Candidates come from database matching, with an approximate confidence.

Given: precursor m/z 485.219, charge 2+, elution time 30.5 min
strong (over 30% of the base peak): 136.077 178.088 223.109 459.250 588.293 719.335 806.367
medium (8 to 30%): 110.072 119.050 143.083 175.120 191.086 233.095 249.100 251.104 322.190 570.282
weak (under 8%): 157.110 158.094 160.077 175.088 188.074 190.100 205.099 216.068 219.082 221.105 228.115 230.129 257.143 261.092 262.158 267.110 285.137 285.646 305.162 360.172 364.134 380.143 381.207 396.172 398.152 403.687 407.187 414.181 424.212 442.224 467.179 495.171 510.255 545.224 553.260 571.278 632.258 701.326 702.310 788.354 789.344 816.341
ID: YSMEHFR, 99%
Modified residues: none; Molecular formula: C43H60N12O12S; Monoisotopic mass: 968.4174 Da; Intensity explained: 84%; Bonds covered: 6 of 6; Source protein: Pro-opiomelanocortin (POMC, P01189); Measured neutral mass: 968.423 Da; Stretches of unproven order: none
Peaks accounted for: imm(H) (110.07) | imm(Y) (136.08) | y1-H2O (157.11) | y1-NH3 (158.09) | y1 (175.12) | int. SM-CO (191.09) | int. SM (219.08) | a2 (223.11) | b2-H2O (233.10) | int. EH-H2O (249.10) | b2 (251.10) | int. HF-CO (257.14) | int. ME (261.09) | int. EH (267.11) | int. HF (285.14) | y4-H2O++ (285.65) | y2-NH3 (305.16) | y2 (322.19) | y5++ (360.17) | b3-H2O (364.13) | int. MEH-H2O (380.14) | int. EHF-H2O (396.17) | int. MEH (398.15) | y6++ (403.69) | int. EHF (414.18) | y3-NH3 (442.22) | y3 (459.25) | int. MEHF (545.22) | y4-H2O (570.28) | y4 (588.29) | y5-H2O (701.33) | y5-NH3 (702.31) | y5 (719.34) | y6-H2O (788.35) | y6-NH3 (789.34) | y6 (806.37)

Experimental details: The analysed material came from Homo sapiens. Dissociation method: HCD.